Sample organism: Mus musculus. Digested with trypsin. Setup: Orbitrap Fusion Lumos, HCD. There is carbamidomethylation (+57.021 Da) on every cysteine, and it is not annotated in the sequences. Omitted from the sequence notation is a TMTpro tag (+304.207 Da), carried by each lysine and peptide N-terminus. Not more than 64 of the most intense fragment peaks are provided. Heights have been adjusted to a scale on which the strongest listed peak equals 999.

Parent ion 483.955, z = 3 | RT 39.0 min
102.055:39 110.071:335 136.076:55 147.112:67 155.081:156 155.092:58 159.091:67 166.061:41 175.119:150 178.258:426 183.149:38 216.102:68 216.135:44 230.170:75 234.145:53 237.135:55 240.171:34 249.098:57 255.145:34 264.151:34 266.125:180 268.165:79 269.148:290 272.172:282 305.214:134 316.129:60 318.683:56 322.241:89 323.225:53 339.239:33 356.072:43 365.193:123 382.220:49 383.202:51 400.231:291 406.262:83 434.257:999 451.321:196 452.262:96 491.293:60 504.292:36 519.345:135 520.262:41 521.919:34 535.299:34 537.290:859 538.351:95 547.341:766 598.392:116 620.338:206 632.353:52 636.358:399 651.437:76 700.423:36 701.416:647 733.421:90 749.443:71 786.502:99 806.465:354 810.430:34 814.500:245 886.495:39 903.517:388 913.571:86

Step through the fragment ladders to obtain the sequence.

The neutral mass calculated from the precursor m/z 483.955 and charge 3+ is 1448.843 Da.

y series, read from the C-terminus, starting from water plus a proton (19.018):
y1 175.119: +156.101 = R
y2 272.172: +97.053 = P
y3 400.231: +128.059 = Q
y4 537.290: +137.059 = H
y5 636.358: +99.068 = V
y6 749.443: +113.085 = L/I
y7 806.465: +57.022 = G
y8 903.517: +97.052 = P
Subtract the last y ion from the whole peptide (MH+): 546.33 = a gap that fits E + L/I, after taking off the terminal +304.21 (order open)

The b series is read from the N-terminus and starts from a proton (1.007):
b1 434.257: +433.250 = E with the terminal +304.21
b2 547.341: +113.084 = L/I
b4 701.416: +154.075 = a gap that fits G + P (order open)
b5 814.500: +113.084 = L/I
b6 913.571: +99.071 = V

The peptide in the match is EIPGLVHQPR, at 1448.842 Da by calculation. Caveat: nothing in these steps tells L from I.

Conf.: very high, 99%
Peak annotations:
434.257: b1
537.290: y4
547.341: b2
701.416: b4
636.358: y5
903.517: y8
806.465: y7
110.071: imm H
400.231: y3
269.148: y4^2+
272.172: y2
814.500: b5
266.125: int. HQ
155.081: int. PG
175.119: y1
519.345: a2
305.214: cleaved tag
365.193: int. VHQ
786.502: a5
452.262: y8^2+
913.571: b6
406.262: a1
268.165: int. IPG
749.443: y6
318.683: y5^2+
237.135: int. VH
632.353: int. PGLVHQ
383.202: y3-NH3
382.220: y3-H2O
520.262: y4-NH3
102.055: imm E
886.495: y8-NH3
504.292: int. PGLVH
255.145: y2-NH3